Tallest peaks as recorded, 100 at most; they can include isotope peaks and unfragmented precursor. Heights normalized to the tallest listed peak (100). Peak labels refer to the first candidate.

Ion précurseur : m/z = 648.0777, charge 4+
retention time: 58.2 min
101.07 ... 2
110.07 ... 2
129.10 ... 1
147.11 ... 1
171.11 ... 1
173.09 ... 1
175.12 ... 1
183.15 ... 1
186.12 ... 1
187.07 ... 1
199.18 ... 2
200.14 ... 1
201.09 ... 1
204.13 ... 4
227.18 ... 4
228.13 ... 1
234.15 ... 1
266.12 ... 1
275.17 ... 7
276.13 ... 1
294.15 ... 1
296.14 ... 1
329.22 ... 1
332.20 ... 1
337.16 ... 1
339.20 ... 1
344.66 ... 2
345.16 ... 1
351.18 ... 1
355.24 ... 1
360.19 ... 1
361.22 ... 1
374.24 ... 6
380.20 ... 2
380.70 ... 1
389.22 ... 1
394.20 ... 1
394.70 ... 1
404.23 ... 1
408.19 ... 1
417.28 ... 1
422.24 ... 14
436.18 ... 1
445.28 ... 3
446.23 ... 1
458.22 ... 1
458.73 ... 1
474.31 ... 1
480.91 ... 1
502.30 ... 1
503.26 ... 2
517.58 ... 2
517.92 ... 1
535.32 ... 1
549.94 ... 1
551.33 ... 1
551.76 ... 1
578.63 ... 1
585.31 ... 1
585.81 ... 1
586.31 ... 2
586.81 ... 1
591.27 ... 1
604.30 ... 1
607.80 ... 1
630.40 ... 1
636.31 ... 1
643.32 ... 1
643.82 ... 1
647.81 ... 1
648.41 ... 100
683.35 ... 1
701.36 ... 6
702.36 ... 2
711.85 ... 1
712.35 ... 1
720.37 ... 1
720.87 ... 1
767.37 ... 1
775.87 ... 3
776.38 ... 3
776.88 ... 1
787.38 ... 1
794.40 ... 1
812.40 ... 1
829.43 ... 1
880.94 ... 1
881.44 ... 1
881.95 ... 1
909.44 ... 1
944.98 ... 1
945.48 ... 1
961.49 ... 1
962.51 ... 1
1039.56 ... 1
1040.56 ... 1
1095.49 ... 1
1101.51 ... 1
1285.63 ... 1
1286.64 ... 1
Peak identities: y(1) at 175.12; y(4) at 446.23; y(5) at 503.26; y(6) at 604.30; y(7) at 701.36; y(7)++ at 351.18; y(8) at 829.43; y(10) at 1039.56; b(5) at 591.27; b(5)++ at 296.14; b(6)++ at 344.66; b(7) at 787.38; b(7)++ at 394.20; b(8)++ at 458.22; b(10) at 1101.51; b(11)++ at 607.80; b(12) at 1285.63; b(12)++ at 643.32; b(13)++ at 711.85; b(14)++ at 775.87; b(14)+++ at 517.58; b(15)+++ at 549.94; b(16)++ at 880.94; b(17)++ at 944.98; y(6)-NH3++ at 294.15; y(7)-H2O at 683.35; y(8)-NH3 at 812.40; b(14)-NH3++ at 767.37; int(AHQ) at 337.16; int(QPL) at 339.20; imm. Q at 101.07; imm. H at 110.07; b(6)++ iso1 at 345.16; b(7)++ iso1 at 394.70; b(8)++ iso1 at 458.73; b(14)+++ iso1 at 517.92; b(12)++ iso1 at 643.82; y(7) iso1 at 702.36; b(14)++ iso1 at 776.38; b(14)++ iso2 at 776.88; b(16)++ iso1 at 881.44; b(17)++ iso1 at 945.48; y(10) iso1 at 1040.56; b(12) iso1 at 1286.64
Call: [-17.0265]-QGHREPVQGEIAHQPLQPTGPSSR
Probability correct: 0.99
Competing matches: none
Modified residues: cyclisation to pyroglutamate on the N-terminus | Formula: C110H173N37O36 | Monoisotopic mass: 2588.2844 Da | Precursor mass error: -1.0 ppm | Share of listed intensity explained: 22% | Protein match: Histidine-rich calcium-binding protein (Hrc, Q9WVE4) | Protein positions: 495-518 | Order not shown by the fragments: Q1-E5, G9-E10, P21-S23

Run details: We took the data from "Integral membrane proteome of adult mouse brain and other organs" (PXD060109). The sample material stems from Mus musculus. Digestion: trypsin.